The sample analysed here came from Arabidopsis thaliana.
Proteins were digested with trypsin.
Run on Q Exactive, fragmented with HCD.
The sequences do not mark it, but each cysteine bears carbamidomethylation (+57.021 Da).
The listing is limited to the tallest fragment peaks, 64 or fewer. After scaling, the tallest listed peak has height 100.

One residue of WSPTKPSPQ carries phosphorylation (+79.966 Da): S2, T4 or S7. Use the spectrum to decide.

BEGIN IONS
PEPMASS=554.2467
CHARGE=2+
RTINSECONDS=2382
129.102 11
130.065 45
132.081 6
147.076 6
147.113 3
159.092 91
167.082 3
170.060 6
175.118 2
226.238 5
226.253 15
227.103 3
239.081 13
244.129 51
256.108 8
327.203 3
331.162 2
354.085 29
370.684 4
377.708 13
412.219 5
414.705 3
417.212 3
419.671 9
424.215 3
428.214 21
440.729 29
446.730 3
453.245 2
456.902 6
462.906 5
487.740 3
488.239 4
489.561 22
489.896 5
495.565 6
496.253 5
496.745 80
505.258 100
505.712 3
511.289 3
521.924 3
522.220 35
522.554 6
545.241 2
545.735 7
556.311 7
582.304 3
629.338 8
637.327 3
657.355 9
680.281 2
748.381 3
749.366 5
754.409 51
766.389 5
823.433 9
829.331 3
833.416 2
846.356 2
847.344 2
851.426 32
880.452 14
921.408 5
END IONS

WS(ph)PTKPSPQ, modified at S2. On the basis of b(2) at 354.085, y(7)^2+ at 377.708 and y(7) at 754.409, the site that fits is S2, not T4. Localization to S2 is in line with b(2) at 354.085, y(4) at 428.214 and y(7) at 754.409; localization to S7 is not.

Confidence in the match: 99%
Annotated peaks:
ion	m/z
prec-98^2+	505.258
imm(W)	159.092
y(7)	754.409
y(2)	244.129
b(2)	354.085
y(4)	428.214
y(7)^2+	377.708
y(8)-98	823.433
y(6)	657.355
b(2)-98	256.108
prec-17^2+	545.735
y(5)	556.311
y(1)	147.076
y(8)	921.408
y(8)-98^2+	412.219
b(7)-98	766.389
int. PTK	327.203
b(5)-98	582.304
y(2)-17	227.103
int. PTKPS	511.289
b(7)-17	847.344
b(5)	680.281
b(7)-18	846.356
y(3)	331.162
prec-18^2+	545.241